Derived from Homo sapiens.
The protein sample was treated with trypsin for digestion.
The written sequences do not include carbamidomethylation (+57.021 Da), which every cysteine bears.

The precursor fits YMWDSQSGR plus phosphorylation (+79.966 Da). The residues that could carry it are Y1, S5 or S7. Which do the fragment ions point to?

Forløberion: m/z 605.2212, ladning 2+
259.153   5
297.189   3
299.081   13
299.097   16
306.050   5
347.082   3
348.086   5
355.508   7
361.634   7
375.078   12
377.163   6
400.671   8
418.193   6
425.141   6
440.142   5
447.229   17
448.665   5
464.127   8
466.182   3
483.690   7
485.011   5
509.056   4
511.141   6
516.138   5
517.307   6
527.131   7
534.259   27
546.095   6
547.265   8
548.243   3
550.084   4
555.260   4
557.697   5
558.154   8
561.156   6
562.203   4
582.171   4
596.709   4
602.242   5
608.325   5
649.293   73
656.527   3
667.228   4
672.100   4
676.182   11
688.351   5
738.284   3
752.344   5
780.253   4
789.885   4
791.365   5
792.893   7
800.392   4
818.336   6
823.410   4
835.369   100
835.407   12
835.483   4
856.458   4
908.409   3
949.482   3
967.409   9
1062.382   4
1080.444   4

Y1, not S5, is consistent with y5+ at 534.259, y6+ at 649.293 and y7+ at 835.369. The signal assigned to y5+ at 534.259, y6+ at 649.293 and y7+ at 835.369 is compatible with Y1 and not with S7. Site: Y1. Peptide: Y[+79.9663]MWDSQSGR.

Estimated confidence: 98%
Fragment ions: {"y7+": 835.369, "y6+": 649.293, "y5+": 534.259, "y4+": 447.229, "b2+": 375.078, "b4+": 676.182, "b3+": 561.156, "y7++": 418.193, "y7-NH3+": 818.336, "parent-NH3++": 596.709, "a2+": 347.082}